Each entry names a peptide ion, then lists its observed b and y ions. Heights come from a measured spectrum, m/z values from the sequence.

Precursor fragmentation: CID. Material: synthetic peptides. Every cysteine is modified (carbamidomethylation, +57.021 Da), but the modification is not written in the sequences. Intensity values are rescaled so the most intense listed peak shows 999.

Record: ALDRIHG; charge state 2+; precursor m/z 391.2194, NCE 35
185.128 76 b2
213.098 130 y2
228.632 43 b4++
241.645 54 y4++
299.159 33 y5++
300.155 54 b3
326.182 22 y3
353.703 999 b6++
355.701 228 y6++
456.257 65 b4
482.283 87 y4
569.341 185 b5
597.310 402 y5
710.394 22 y6

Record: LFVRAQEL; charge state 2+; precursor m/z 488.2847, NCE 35
261.160 420 b2
358.208 30 y6++
360.228 40 b3
389.203 20 y3
422.737 569 b7++
431.743 40 y7++
460.240 220 y4
516.329 90 b4
587.366 60 b5
616.341 130 y5
715.425 999 b6
844.468 200 b7
862.478 50 y7

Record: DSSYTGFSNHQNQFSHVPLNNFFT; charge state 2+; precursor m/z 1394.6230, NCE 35
733.800 120 b13++
758.299 10 b7
852.425 799 y7
919.380 40 b16++
951.493 120 y8
959.374 10 b9
968.914 60 b17++
1015.977 30 y17++
1017.440 20 b18++
1073.983 50 b19++
1088.552 70 y9
1089.511 70 y18++
1096.433 80 b10
1118.022 60 y19++
1131.004 80 b20++
1168.546 40 y20++
1175.584 110 y10
1188.025 190 b21++
1224.492 120 b11
1250.078 20 y21++
1261.560 390 b22++
1293.594 90 y22++
1322.653 130 y11
1335.094 619 b23++
1337.109 440 y23++
1338.535 230 b12
1450.711 30 y12
1466.593 100 b13
1564.754 70 y13
1613.661 130 b14
1692.813 40 y14
1700.694 50 b15
1829.872 60 y15
1837.752 200 b16
1936.821 999 b17
1943.915 20 y16

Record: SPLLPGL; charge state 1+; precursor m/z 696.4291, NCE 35
286.176 340 y3
298.176 370 b3
399.260 70 y4
411.260 999 b4
508.313 30 b5
512.344 10 y5
565.334 40 b6
609.397 20 y6